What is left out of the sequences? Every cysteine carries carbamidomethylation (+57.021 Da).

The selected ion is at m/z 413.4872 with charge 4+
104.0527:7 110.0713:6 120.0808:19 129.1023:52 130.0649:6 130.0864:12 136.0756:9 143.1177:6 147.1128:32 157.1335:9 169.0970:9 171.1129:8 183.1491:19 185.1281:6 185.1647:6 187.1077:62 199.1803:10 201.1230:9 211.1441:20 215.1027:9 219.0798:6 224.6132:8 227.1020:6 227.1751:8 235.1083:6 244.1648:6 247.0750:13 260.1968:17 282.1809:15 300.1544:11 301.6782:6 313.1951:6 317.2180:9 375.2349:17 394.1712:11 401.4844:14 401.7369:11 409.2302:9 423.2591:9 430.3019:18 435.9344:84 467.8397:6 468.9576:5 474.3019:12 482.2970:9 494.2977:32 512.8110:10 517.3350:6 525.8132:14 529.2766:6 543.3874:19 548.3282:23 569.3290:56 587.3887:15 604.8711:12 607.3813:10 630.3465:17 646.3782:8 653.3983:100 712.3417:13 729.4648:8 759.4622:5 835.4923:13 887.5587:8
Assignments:
104.0527  imm M
110.0713  imm H
129.1023  y1-H2O+
130.0864  y1-NH3+
147.1128  y1+
219.0798  a2+
247.0750  b2+
260.1968  y2+
282.1809  int PLA
300.1544  int LEG
409.2302  precursor-NH3++++
435.9344  y12+++
468.9576  y13+++
512.8110  y9++
517.3350  y5+
548.3282  y10++
604.8711  y11++
646.3782  y6+
653.3983  y12++
759.4622  y7+
887.5587  y8+
Top hit: MDVPLAHKLEGSLLK 0.99
Modifications: none
Theoretical neutral mass: 1649.9175 Da
Mass error: +1.3 ppm
Share of listed intensity explained: 44%
Measured neutral mass: 1649.920 Da

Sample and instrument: Experimental condition: run type: standard. Fragmented using HCD. The peptides are synthetic standards.